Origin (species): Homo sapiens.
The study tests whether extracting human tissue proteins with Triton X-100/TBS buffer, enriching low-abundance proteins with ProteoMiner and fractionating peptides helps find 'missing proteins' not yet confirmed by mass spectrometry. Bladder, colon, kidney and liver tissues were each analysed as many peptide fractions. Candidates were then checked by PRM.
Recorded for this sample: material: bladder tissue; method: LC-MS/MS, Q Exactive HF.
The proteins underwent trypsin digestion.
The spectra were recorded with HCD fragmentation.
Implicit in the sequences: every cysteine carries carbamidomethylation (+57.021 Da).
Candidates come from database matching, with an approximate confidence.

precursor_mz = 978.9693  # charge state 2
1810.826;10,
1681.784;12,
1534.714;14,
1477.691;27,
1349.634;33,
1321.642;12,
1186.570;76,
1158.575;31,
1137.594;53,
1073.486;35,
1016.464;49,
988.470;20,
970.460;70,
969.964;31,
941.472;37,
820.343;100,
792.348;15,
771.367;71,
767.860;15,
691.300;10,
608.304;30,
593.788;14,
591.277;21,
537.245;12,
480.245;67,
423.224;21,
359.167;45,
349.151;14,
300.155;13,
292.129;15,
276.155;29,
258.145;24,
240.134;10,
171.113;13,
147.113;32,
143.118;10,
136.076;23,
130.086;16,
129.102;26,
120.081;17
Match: RSDSASSEPVGIYQGFEK, near certain, 99%
Chemical formula: C84H129N23O31
Theoretical neutral mass: 1955.9225 Da
Mass error: +0.8 ppm
Cleavages seen: 11 of 17
Protein match: Protein kinase C delta type (PRKCD, Q05655)
Peak labels:
1810.826;10 (b17+),
1681.784;12 (b16+),
1534.714;14 (b15+),
1477.691;27 (b14+),
1349.634;33 (b13+),
1321.642;12 (a13+),
1186.570;76 (b12+),
1158.575;31 (a12+),
1137.594;53 (y10+),
1073.486;35 (b11+),
1016.464;49 (b10+),
988.470;20 (a10+),
970.460;70 (precursor-NH3++),
969.964;31 (precursor-H2O++),
941.472;37 (y8+),
820.343;100 (b8+),
792.348;15 (a8+),
771.367;71 (y6+),
767.860;15 (b15++),
691.300;10 (b7+),
608.304;30 (y5+),
593.788;14 (b12++),
591.277;21 (y5-NH3+),
537.245;12 (b11++),
480.245;67 (y4+),
423.224;21 (y3+),
359.167;45 (b3+),
349.151;14 (YQG internal),
300.155;13 (unassigned),
292.129;15 (YQ internal),
276.155;29 (y2+),
258.145;24 (y2-H2O+),
240.134;10 (unassigned),
171.113;13 (GI internal),
147.113;32 (y1+),
143.118;10 (GI-CO internal),
136.076;23 (Imm-Y),
130.086;16 (y1-NH3+),
129.102;26 (y1-H2O+),
120.081;17 (Imm-F)